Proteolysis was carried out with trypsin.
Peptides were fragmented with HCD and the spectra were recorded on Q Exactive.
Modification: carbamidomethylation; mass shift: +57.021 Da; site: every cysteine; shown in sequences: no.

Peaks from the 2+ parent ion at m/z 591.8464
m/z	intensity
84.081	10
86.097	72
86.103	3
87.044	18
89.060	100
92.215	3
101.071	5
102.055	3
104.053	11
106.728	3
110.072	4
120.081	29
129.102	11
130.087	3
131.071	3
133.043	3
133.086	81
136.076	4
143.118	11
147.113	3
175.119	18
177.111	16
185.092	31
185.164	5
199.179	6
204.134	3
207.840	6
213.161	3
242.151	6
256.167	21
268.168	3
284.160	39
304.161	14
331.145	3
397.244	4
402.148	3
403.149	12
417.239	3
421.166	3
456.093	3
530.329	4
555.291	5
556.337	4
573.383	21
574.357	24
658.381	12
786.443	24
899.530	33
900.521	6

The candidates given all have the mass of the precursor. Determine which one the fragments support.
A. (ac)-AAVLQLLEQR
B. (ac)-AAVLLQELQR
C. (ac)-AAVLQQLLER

The answer is (ac)-AAVLQQLLER, option C.

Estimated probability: 99%
Ions assigned: 86.097 imm(L/I); 101.071 imm(Q); 102.055 imm(E); 175.119 y1+; 185.092 b2+; 256.167 a3+; 284.160 b3+; 304.161 y2+; 397.244 b4+; 417.239 y3+; 530.329 y4+; 658.381 y5+; 786.443 y6+; 899.530 y7+